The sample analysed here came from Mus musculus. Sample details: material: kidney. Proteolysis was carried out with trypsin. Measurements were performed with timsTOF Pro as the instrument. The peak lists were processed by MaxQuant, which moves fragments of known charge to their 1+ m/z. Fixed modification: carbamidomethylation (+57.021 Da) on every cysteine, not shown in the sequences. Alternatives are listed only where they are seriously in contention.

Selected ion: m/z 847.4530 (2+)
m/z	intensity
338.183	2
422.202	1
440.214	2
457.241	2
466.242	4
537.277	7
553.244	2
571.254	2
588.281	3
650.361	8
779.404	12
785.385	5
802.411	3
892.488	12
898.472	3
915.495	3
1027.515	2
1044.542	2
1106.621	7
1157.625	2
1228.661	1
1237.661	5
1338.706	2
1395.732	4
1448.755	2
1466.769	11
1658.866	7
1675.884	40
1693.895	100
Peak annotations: 338.183 y2 | 440.214 b5-17 | 457.241 b5 | 466.242 y3 | 537.277 y4 | 571.254 b6-17 | 588.281 b6 | 650.361 y5 | 779.404 y6 | 785.385 b7-17 | 802.411 b7 | 892.488 y7 | 898.472 b8-17 | 915.495 b8 | 1027.515 b9-17 | 1044.542 b9 | 1106.621 y8 | 1157.625 b10 | 1228.661 b11 | 1237.661 y9 | 1338.706 y10 | 1395.732 y11 | 1448.755 y12-18 | 1466.769 y12 | 1693.895 precursor
Candidate: QVAGTMK(hib)LELAQYR 90%
Modifications: hydroxyisobutyrylation on K7
Formula: C74H124N20O23S
Monoisotopic mass: 1692.8869 Da
Error: +2.7 ppm
Backbone bonds with an ion: 11 of 13
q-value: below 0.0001
From protein: ATP synthase F(1) complex subunit alpha, mitochondrial (Atp5f1a, Q03265)
Position in protein: 428-441
Taxon: Mus musculus
Order taken from the database: Q1-V2, Y13-R14